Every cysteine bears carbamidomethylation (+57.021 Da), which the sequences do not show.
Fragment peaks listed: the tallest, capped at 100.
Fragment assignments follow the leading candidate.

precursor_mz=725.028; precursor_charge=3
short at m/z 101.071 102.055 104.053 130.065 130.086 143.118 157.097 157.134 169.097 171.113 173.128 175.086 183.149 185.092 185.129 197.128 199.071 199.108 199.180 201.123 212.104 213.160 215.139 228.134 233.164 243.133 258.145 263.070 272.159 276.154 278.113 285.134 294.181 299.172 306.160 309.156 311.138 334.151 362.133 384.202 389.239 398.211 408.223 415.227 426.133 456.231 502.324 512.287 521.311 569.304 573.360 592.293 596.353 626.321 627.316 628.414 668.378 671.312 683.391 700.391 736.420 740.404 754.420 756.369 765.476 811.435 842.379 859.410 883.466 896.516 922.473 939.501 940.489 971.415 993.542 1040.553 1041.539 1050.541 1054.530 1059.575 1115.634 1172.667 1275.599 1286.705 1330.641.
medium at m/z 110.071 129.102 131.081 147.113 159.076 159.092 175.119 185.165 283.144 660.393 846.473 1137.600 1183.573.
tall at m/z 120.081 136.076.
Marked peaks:
y1+	175.119
y5+	628.414
y6+	765.476
y7+	896.516
y8+	1059.575
y9+	1172.667
y10+	1286.705
y11++	700.391
b2+	263.070
b3+	426.133
b2-CH4SO+	199.071
b3-CH4SO+	362.133
imm(Q)	101.071
imm(M)	104.053
imm(H)	110.071
imm(Y)	136.076
Candidate sequences:
1. M[+15.9949]DYYNALNLYMHQVLIR (99%)
Modified residues: oxidation on M1 | Elemental formula: C98H149N25O27S2 | Monoisotopic mass: 2172.0496 Da | Intensity explained: 19% | Protein match: F-box only protein 21 (FBXO21, O94952) | Neutral mass: 2172.062 Da

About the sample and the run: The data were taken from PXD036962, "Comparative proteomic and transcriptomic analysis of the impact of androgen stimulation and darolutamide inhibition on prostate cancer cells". This one is from Homo sapiens. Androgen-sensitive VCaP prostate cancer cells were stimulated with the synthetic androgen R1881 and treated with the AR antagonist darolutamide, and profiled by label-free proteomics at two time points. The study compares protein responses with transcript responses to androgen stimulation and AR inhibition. Sample conditions: strain: VCaP; material: prostate cancer cell line. The proteins underwent trypsin digestion. Fragmentation was carried out by HCD, with Q Exactive Plus as the instrument.